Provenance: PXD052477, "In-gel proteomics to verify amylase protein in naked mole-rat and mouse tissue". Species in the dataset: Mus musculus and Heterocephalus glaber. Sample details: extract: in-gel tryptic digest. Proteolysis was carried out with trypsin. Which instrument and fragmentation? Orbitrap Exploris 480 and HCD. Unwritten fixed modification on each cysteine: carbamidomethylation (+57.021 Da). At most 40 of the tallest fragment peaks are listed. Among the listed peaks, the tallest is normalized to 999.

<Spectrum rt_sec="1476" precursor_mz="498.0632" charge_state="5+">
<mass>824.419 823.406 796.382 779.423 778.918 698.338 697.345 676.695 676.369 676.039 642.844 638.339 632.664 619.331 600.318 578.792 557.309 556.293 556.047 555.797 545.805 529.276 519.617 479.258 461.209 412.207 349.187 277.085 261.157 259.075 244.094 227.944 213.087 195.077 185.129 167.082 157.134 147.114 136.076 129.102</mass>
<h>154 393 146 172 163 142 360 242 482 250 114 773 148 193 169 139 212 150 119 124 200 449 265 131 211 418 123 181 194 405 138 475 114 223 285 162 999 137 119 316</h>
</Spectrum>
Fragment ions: 147.114 is y1 +K; 261.157 is y2 +N; 823.406 is y7; 412.207 is y7^2; 578.792 is y10^2 +PVH; 642.844 is y11^2 +K; 778.918 is y14^2 +GSK; 519.617 is y14^3; 557.309 is y15^3 +L; 600.318 is y16^3 +E; 619.331 is y17^3 +G; 638.339 is y18^3 +G; 676.039 is y19^3 +L; 185.129 is b2 +AI; 461.209 is b4 +EM[Oxidation]; 129.102 is y1-18; 157.134 is a2; 244.094 is int. GGE; 259.075 is int. EM[Oxidation]-18; 277.085 is int. EM[Oxidation]; 676.369 is y19^3 isotope; 779.423 is y14^2 isotope
Best hit: AIEM[Oxidation]LGGELGSKKPVHPNDHVNK (99%)
Mods: oxidation on M4; Formula: C107H176N32O34S; Calculated mass: 2485.2747 Da; Precursor mass error: +2.0 ppm; Matched intensity: 65%; Bonds covered: 12 of 22; Neutral mass: 2485.280 Da